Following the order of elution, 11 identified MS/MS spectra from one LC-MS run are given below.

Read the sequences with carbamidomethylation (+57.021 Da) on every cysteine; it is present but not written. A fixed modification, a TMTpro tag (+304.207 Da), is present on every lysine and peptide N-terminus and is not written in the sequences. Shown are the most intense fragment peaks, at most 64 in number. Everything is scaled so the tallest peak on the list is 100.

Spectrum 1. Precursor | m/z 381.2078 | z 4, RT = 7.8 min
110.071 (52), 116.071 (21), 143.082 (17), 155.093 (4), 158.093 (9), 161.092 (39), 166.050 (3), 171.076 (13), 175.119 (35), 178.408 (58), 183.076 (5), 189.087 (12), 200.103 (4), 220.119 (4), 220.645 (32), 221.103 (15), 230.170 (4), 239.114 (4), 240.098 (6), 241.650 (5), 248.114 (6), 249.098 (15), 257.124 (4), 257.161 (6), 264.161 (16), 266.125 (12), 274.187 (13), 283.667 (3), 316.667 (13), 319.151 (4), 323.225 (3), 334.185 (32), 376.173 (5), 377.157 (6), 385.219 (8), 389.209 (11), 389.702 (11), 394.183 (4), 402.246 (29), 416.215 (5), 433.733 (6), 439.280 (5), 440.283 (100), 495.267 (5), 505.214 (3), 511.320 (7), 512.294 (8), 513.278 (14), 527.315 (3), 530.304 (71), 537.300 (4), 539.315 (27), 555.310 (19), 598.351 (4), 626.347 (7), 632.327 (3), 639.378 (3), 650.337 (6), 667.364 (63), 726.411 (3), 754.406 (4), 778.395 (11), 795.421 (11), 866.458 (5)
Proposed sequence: TSYAQHQQVR
Certainty: 99%
Chemical formula: C59[13C]7H105N19[15N]2O20; Calculated mass: 1520.8020 Da; Taxon: Homo sapiens; Residues the ladder does not order: T1-Y3
Interpreted peaks:
| m/z | ion |
|---|---|
| 110.071 | Imm-H |
| 158.093 | y1-NH3 |
| 175.119 | y1 |
| 200.103 | AQ internal |
| 257.124 | QQ internal |
| 257.161 | y2-NH3 |
| 266.125 | QH internal |
| 274.187 | y2 |
| 334.185 | y5++ |
| 385.219 | y3-NH3 |
| 389.702 | y6-NH3++ |
| 394.183 | QHQ internal |
| 402.246 | y3 |
| 433.733 | y7++ |
| 512.294 | y4-H2O |
| 513.278 | y4-NH3 |
| 530.304 | y4 |
| 650.337 | y5-NH3 |
| 667.364 | y5 |
| 778.395 | y6-NH3 |
| 795.421 | y6 |
| 866.458 | y7 |

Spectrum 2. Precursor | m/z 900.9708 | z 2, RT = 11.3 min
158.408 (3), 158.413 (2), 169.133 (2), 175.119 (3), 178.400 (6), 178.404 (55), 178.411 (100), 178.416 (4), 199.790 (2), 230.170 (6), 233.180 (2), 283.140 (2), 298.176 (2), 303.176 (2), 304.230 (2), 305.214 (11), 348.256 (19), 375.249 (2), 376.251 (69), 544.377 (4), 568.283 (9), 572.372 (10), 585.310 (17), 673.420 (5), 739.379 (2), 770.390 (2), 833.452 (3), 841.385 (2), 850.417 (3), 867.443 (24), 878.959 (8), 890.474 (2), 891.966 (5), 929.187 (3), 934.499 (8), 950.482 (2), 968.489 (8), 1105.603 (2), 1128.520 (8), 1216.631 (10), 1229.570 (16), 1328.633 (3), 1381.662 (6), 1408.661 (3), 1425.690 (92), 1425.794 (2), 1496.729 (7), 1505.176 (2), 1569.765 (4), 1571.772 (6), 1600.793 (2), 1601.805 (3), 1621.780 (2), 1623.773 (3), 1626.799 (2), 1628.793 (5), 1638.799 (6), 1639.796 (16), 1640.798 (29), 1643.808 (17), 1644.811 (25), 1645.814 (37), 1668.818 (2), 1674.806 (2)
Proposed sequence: APVTCTPGQPGQQR
Certainty: 99%
Chemical formula: C69[13C]7H126N22[15N]2O24S; Calculated mass: 1799.9273 Da; Taxon: Homo sapiens; Residues the ladder does not order: G8-Q9, P10-Q12
Interpreted peaks:
| m/z | ion |
|---|---|
| 175.119 | y1 |
| 283.140 | PGQ internal |
| 298.176 | PVT internal |
| 303.176 | y2 |
| 305.214 | intact tag |
| 348.256 | a1 |
| 376.251 | b1 |
| 544.377 | a3 |
| 568.283 | y5-NH3 |
| 572.372 | b3 |
| 585.310 | y5 |
| 673.420 | b4 |
| 770.390 | y7 |
| 833.452 | b5 |
| 850.417 | y8-NH3 |
| 867.443 | y8 |
| 891.966 | precursor-H2O++ |
| 934.499 | b6 |
| 950.482 | y9-H2O |
| 968.489 | y9 |
| 1128.520 | y10 |
| 1216.631 | b9 |
| 1229.570 | y11 |
| 1328.633 | y12 |
| 1408.661 | y13-NH3 |
| 1425.690 | y13 |

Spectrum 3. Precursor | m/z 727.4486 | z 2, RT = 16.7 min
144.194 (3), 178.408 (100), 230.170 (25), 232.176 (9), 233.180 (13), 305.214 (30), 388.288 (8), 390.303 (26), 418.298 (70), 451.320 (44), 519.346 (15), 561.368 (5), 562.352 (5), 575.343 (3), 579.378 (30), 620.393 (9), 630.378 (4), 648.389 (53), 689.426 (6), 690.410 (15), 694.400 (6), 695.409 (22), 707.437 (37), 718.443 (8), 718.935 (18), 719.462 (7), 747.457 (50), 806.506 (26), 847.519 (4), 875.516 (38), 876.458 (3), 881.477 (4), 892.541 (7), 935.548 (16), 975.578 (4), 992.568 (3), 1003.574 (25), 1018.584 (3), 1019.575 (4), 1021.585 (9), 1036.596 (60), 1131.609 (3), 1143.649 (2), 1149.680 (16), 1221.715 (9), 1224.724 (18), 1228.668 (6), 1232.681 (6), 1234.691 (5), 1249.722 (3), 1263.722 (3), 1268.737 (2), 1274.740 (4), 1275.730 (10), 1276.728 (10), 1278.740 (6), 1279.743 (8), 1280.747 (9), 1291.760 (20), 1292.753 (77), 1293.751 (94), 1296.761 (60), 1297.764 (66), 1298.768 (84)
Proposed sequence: ITEVQQK
Certainty: 99%
Chemical formula: C52[13C]14H114N12[15N]4O19; Calculated mass: 1452.8797 Da; Taxon: Homo sapiens; Residues the ladder does not order: none
Interpreted peaks:
| m/z | ion |
|---|---|
| 305.214 | intact tag |
| 390.303 | a1 |
| 418.298 | b1 |
| 451.320 | y1 |
| 519.346 | b2 |
| 561.368 | y2-H2O |
| 562.352 | y2-NH3 |
| 579.378 | y2 |
| 620.393 | a3 |
| 630.378 | b3-H2O |
| 648.389 | b3 |
| 689.426 | y3-H2O |
| 690.410 | y3-NH3 |
| 707.437 | y3 |
| 718.443 | precursor-H2O++ |
| 718.935 | precursor-NH3++ |
| 719.462 | a4 |
| 747.457 | b4 |
| 806.506 | y4 |
| 847.519 | a5 |
| 875.516 | b5 |
| 935.548 | y5 |
| 975.578 | a6 |
| 1003.574 | b6 |
| 1018.584 | y6-H2O |
| 1019.575 | y6-NH3 |
| 1036.596 | y6 |

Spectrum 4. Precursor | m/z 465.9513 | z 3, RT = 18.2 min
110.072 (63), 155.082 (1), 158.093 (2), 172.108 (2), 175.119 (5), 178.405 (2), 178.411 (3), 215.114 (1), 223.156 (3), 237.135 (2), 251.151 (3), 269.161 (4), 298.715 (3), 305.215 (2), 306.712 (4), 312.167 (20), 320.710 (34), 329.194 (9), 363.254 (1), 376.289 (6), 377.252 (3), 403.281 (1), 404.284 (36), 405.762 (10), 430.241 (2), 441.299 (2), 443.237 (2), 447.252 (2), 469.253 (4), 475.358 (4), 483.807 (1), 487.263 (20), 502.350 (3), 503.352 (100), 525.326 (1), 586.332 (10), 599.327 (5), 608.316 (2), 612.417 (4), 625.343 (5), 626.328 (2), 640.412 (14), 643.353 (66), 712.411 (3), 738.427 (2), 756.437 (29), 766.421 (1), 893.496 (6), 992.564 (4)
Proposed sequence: VVHLGVGTPGR
Certainty: 99%
Chemical formula: C56[13C]7H107N17[15N]2O16; Calculated mass: 1394.8319 Da; Taxon: Homo sapiens; Residues the ladder does not order: P9-G10
Interpreted peaks:
| m/z | ion |
|---|---|
| 110.072 | Imm-H |
| 155.082 | PG internal |
| 158.093 | y1-NH3 |
| 175.119 | y1 |
| 215.114 | y2-NH3 |
| 223.156 | HL-CO internal |
| 237.135 | VH internal |
| 251.151 | HL internal |
| 305.215 | intact tag |
| 312.167 | y3-NH3 |
| 320.710 | b3++ |
| 329.194 | y3 |
| 376.289 | a1 |
| 377.252 | b4++ |
| 404.284 | b1 |
| 405.762 | b5++ |
| 430.241 | y4 |
| 447.252 | y9++ |
| 469.253 | y5-H2O |
| 475.358 | a2 |
| 483.807 | b7++ |
| 487.263 | y5 |
| 503.352 | b2 |
| 525.326 | b8-H2O++ |
| 586.332 | y6 |
| 612.417 | a3 |
| 625.343 | y7-H2O |
| 626.328 | y7-NH3 |
| 640.412 | b3 |
| 643.353 | y7 |
| 738.427 | y8-H2O |
| 756.437 | y8 |
| 893.496 | y9 |
| 992.564 | y10 |

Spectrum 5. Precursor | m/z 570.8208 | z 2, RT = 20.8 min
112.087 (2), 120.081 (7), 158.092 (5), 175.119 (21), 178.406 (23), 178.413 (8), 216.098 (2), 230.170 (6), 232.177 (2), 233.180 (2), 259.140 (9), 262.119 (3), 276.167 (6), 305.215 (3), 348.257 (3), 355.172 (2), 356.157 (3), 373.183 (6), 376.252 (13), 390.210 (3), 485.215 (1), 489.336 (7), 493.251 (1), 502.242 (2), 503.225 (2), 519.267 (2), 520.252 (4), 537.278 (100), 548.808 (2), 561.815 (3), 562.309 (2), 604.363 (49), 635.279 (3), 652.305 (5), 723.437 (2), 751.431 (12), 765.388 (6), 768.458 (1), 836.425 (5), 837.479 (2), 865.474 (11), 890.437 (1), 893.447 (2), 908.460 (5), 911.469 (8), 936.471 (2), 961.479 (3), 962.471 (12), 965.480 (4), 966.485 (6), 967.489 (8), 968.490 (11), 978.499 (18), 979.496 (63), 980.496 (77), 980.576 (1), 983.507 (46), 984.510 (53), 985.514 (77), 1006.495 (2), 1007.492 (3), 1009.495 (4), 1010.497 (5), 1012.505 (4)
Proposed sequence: ALDFNTR
Certainty: 99%
Chemical formula: C44[13C]7H82N12[15N]2O15; Calculated mass: 1139.6260 Da; Taxon: Homo sapiens; Residues the ladder does not order: none
Interpreted peaks:
| m/z | ion |
|---|---|
| 112.087 | Imm-R-NH3 |
| 120.081 | Imm-F |
| 158.092 | y1-NH3 |
| 175.119 | y1 |
| 259.140 | y2-NH3 |
| 276.167 | y2 |
| 305.215 | intact tag |
| 348.257 | a1 |
| 373.183 | y3-NH3 |
| 376.252 | b1 |
| 390.210 | y3 |
| 489.336 | b2 |
| 519.267 | y4-H2O |
| 520.252 | y4-NH3 |
| 537.278 | y4 |
| 561.815 | precursor-H2O++ |
| 562.309 | precursor-NH3++ |
| 604.363 | b3 |
| 635.279 | y5-NH3 |
| 652.305 | y5 |
| 723.437 | a4 |
| 751.431 | b4 |
| 765.388 | y6 |
| 837.479 | a5 |
| 865.474 | b5 |

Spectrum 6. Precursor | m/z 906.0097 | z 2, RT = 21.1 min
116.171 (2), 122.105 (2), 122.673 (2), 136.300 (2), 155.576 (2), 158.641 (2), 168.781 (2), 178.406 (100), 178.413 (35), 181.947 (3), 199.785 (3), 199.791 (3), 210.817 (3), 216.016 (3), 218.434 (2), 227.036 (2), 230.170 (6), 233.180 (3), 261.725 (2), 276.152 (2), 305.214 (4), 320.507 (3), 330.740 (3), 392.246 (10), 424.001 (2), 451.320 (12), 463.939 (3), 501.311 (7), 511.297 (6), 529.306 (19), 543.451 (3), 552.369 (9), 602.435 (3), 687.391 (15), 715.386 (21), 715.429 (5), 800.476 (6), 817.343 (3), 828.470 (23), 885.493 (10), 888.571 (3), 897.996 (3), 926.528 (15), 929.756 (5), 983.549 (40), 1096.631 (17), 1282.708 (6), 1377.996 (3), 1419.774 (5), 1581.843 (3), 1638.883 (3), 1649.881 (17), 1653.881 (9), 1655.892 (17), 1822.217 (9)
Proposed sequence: SHWLGPNYTK
Certainty: 99%
Chemical formula: C72[13C]14H129N17[15N]4O21; Calculated mass: 1810.0023 Da; Taxon: Homo sapiens; Residues the ladder does not order: P6-N7
Interpreted peaks:
| m/z | ion |
|---|---|
| 305.214 | intact tag |
| 392.246 | b1 |
| 451.320 | y1 |
| 501.311 | a2 |
| 511.297 | b2-H2O |
| 529.306 | b2 |
| 552.369 | y2 |
| 687.391 | a3 |
| 715.386 | b3 |
| 715.429 | y3 |
| 800.476 | a4 |
| 828.470 | b4 |
| 885.493 | b5 |
| 926.528 | y5 |
| 983.549 | y6 |
| 1096.631 | y7 |
| 1282.708 | y8 |
| 1419.774 | y9 |

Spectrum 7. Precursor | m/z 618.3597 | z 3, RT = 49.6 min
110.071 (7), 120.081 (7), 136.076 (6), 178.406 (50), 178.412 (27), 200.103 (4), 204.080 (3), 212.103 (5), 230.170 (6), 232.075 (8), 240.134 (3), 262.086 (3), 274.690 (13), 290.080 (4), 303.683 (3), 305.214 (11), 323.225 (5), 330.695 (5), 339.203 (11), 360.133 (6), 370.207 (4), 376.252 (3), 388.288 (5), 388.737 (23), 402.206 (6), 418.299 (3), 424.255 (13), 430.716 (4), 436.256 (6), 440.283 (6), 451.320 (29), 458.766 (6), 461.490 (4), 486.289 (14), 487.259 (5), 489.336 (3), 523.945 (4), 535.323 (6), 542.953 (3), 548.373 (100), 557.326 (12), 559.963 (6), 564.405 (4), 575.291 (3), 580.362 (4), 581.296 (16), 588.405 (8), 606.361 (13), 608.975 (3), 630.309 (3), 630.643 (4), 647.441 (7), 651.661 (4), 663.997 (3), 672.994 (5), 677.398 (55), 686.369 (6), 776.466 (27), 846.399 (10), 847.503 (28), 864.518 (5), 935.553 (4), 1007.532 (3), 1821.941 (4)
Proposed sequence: MVAAVACAQVPK
Certainty: 99%
Chemical formula: C69[13C]14H143N17[15N]4O21S2; Calculated mass: 1852.0560 Da; Taxon: Homo sapiens; Residues the ladder does not order: A8-Q9
Interpreted peaks:
| m/z | ion |
|---|---|
| 200.103 | AQ internal |
| 204.080 | AC-CO internal |
| 232.075 | AC internal |
| 274.690 | y2++ |
| 305.214 | intact tag |
| 360.133 | CAQ internal |
| 436.256 | b1 |
| 451.320 | y1 |
| 535.323 | b2 |
| 548.373 | y2 |
| 606.361 | b3 |
| 647.441 | y3 |
| 677.398 | b4 |
| 776.466 | b5 |
| 847.503 | b6 |
| 1007.532 | b7 |

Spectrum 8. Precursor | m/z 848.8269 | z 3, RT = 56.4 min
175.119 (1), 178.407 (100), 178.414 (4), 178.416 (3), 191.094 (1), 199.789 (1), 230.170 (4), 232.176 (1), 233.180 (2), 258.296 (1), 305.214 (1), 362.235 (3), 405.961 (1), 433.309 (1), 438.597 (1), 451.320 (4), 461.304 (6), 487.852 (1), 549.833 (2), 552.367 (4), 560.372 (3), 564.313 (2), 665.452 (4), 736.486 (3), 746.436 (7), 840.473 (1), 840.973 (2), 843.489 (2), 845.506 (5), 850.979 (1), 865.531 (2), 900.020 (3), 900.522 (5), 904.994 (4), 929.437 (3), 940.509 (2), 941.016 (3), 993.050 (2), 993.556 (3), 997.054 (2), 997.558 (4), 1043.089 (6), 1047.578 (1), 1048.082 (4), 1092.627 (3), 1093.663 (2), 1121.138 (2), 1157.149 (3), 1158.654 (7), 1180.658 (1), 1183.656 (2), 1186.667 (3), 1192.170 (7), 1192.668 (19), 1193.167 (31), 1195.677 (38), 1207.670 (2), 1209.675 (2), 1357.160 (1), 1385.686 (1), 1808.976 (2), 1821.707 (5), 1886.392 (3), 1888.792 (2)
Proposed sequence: GVVGEVPRPEQVQEALTK
Certainty: 99%
Chemical formula: C100[13C]14H192N26[15N]4O34; Calculated mass: 2543.4568 Da; Taxon: Homo sapiens; Residues the ladder does not order: G4-E5, P7-R8, P9-Q13
Interpreted peaks:
| m/z | ion |
|---|---|
| 305.214 | intact tag |
| 362.235 | b1 |
| 433.309 | a2 |
| 451.320 | y1 |
| 461.304 | b2 |
| 549.833 | b8++ |
| 552.367 | y2 |
| 560.372 | b3 |
| 665.452 | y3 |
| 736.486 | y4 |
| 746.436 | b5 |
| 840.473 | b13++ |
| 840.973 | b13++ 13C |
| 845.506 | b6 |
| 865.531 | y5 |
| 900.020 | y13++ |
| 900.522 | y13++ 13C |
| 904.994 | b14++ |
| 940.509 | b15++ |
| 941.016 | b15++ 13C |
| 993.050 | y15++ |
| 993.556 | y15++ 13C |
| 997.054 | b16++ |
| 997.558 | b16++ 13C |
| 1047.578 | b17++ |
| 1808.976 | b14 |

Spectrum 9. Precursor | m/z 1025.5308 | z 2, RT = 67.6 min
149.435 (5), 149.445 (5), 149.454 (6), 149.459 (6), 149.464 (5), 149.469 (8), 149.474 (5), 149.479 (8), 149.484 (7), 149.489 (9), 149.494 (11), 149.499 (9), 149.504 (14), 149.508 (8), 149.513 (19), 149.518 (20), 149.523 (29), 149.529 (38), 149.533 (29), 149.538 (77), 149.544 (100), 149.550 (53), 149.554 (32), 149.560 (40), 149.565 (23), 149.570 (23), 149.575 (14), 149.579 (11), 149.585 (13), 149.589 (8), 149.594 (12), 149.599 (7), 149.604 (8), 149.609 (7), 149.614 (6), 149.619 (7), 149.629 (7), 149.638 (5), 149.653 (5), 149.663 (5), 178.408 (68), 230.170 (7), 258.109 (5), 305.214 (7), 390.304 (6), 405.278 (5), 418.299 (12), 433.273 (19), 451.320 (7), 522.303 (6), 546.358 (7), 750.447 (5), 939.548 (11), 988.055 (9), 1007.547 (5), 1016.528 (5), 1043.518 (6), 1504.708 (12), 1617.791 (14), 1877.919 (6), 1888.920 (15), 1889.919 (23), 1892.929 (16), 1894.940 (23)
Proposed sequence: QLGFQETAYGEFLSR
Certainty: 90%
Chemical formula: C87[13C]7H141N21[15N]2O28; Calculated mass: 2049.0492 Da; Taxon: Homo sapiens; Residues the ladder does not order: G3-F4, Q5-E6, T7-E11, F12-R15
Interpreted peaks:
| m/z | ion |
|---|---|
| 305.214 | intact tag |
| 405.278 | a1 |
| 433.273 | b1 |
| 522.303 | y4 |
| 546.358 | b2 |
| 750.447 | b4 |
| 1007.547 | b6 |
| 1016.528 | precursor-H2O++ |
| 1043.518 | y9 |
| 1504.708 | y13 |
| 1617.791 | y14 |

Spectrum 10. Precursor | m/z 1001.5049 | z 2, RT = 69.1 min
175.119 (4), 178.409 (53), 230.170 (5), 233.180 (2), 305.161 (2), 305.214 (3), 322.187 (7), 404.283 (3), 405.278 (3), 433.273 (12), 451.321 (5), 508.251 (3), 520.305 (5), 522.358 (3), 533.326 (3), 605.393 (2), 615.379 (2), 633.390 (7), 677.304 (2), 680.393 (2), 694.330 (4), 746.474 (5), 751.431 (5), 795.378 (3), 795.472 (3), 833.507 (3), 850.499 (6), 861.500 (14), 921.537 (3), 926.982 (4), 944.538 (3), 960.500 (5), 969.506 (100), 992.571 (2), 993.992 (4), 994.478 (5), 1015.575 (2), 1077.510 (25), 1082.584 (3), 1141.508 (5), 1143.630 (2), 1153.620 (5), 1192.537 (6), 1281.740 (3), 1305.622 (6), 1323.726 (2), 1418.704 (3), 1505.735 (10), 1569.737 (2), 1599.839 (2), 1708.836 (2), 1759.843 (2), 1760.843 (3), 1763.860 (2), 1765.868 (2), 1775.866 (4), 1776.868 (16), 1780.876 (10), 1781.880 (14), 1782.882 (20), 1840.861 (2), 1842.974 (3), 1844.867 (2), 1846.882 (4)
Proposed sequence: QSLLDM[+15.9949]AQTWGEFR
Certainty: 99%
Chemical formula: C82[13C]7H137N21[15N]2O27S; Calculated mass: 2000.9951 Da; Taxon: Homo sapiens; Residues the ladder does not order: A7-Q8, G11-E12
Interpreted peaks:
| m/z | ion |
|---|---|
| 175.119 | y1 |
| 305.161 | y2-NH3 |
| 305.214 | intact tag |
| 322.187 | y2 |
| 405.278 | a1 |
| 433.273 | b1 |
| 508.251 | y4 |
| 520.305 | b2 |
| 605.393 | a3 |
| 615.379 | b3-H2O |
| 633.390 | b3 |
| 677.304 | y5-NH3 |
| 694.330 | y5 |
| 746.474 | b4 |
| 795.378 | y6 |
| 833.507 | a5 |
| 861.500 | b5 |
| 944.538 | b6-CH4SO |
| 969.506 | precursor-CH4SO++ |
| 994.478 | y8 |
| 1015.575 | b7-CH4SO |
| 1077.510 | y9-CH4SO |
| 1141.508 | y9 |
| 1143.630 | b8-CH4SO |
| 1192.537 | y10-CH4SO |
| 1305.622 | y11-CH4SO |
| 1418.704 | y12-CH4SO |
| 1505.735 | y13-CH4SO |
| 1569.737 | y13 |

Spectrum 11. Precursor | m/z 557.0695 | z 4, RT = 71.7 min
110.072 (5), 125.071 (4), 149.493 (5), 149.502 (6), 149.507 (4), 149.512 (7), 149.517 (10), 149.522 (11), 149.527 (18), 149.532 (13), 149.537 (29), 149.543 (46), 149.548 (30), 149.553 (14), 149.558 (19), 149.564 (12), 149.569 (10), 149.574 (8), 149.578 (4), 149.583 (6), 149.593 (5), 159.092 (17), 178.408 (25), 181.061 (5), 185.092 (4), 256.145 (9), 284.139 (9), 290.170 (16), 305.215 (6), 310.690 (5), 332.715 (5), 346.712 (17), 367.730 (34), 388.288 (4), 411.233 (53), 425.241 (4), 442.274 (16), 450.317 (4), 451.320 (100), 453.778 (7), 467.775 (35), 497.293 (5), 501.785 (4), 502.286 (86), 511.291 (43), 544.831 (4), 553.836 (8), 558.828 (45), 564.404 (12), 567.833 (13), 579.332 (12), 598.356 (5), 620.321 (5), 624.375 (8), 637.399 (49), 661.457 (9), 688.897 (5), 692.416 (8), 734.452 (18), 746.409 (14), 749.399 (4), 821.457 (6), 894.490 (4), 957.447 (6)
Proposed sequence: HHLELSLLEDPWK
Certainty: 99%
Chemical formula: C91[13C]14H163N21[15N]4O27; Calculated mass: 2224.2501 Da; Taxon: Homo sapiens; Residues the ladder does not order: none
Interpreted peaks:
| m/z | ion |
|---|---|
| 110.072 | Imm-H |
| 159.092 | Imm-W |
| 256.145 | PW-CO internal |
| 284.139 | PW internal |
| 290.170 | b2++ |
| 305.215 | intact tag |
| 310.690 | y2-NH3++ |
| 346.712 | b3++ |
| 367.730 | y3++ |
| 411.233 | b4++ |
| 425.241 | y4++ |
| 442.274 | b1 |
| 451.320 | y1 |
| 467.775 | b5++ |
| 502.286 | b6-H2O++ |
| 511.291 | b6++ |
| 558.828 | b7-H2O++ |
| 567.833 | b7++ |
| 579.332 | b2 |
| 624.375 | b8++ |
| 637.399 | y2 |
| 688.897 | b9++ |
| 692.416 | b3 |
| 734.452 | y3 |
| 746.409 | b10++ |
| 821.457 | b4 |

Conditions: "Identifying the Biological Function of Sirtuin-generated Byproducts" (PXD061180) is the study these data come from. Biological source: Homo sapiens. Sample details: strain: HCT116; material: cell lysate; extract: soluble fraction after 48-58 °C heat gradient; multiplexed treatments: water control, O-acetyl-ADP-ribose, ADP-ribose, nicotinamide, NAD, AMP (1 mM each). Protein digestion was performed with trypsin. Instrument: Orbitrap Fusion Lumos (fragmentation by HCD).